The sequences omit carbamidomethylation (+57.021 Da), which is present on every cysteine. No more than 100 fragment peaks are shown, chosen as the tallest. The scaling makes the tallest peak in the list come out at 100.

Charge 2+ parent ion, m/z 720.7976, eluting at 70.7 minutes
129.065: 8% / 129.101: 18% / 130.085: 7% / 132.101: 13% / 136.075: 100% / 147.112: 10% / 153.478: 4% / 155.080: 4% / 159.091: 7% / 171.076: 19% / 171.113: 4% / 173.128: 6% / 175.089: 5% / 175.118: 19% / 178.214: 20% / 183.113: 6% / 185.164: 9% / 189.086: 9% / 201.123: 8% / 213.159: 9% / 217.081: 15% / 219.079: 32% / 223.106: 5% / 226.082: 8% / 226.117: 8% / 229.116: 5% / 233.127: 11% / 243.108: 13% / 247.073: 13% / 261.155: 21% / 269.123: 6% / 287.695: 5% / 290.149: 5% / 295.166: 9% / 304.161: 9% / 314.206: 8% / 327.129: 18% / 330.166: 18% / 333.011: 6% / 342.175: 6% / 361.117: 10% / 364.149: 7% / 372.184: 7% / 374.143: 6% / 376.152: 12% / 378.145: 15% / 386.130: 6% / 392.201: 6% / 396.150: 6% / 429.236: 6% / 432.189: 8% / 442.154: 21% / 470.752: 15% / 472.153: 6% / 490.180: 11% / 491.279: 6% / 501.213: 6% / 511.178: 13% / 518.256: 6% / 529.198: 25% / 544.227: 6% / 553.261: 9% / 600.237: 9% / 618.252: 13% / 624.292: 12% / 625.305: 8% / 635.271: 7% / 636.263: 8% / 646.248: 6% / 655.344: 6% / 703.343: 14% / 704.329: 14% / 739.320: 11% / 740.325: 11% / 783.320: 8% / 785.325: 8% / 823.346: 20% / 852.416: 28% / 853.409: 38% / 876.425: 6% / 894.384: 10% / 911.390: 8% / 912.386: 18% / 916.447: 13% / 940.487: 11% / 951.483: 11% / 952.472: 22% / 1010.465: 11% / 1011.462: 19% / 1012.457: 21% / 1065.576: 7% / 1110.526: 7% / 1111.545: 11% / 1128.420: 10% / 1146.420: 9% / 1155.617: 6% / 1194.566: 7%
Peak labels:
y1 +I	132.101
y2 +Y	295.166
y8	823.346
y9 +A	894.384
b4	269.123
b5 +Y	432.189
b7 +DA	618.252
b13	1146.420
b6-H2O	529.198
b7-H2O	600.237
b13-H2O	1128.420
int. APG	226.117
int. PGGD	327.129
int. PYD	376.152
int. PGGDD	442.154
imm(Y)	136.075
First choice: GGGPYDAPGGDDSYI
Assignment confidence: 0.90
Modified residues: none
Elemental formula: C62H85N15O25
Theoretical neutral mass: 1439.5841 Da
Explained intensity: 25%
Backbone bonds with an ion: 6 of 14
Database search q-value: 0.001
Protein: Cadherin-related family member 5 (CDHR5, Q9HBB8)
Observed mass: 1439.581 Da

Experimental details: Sampled organism(s): Homo sapiens. Conditions of this sample: material: retinal pigment epithelium, organelle-enriched fraction; clinical group: early AMD (Minnesota Grading System stage 2). The peptides result from digestion with trypsin. Instrument of acquisition: Orbitrap Fusion Lumos.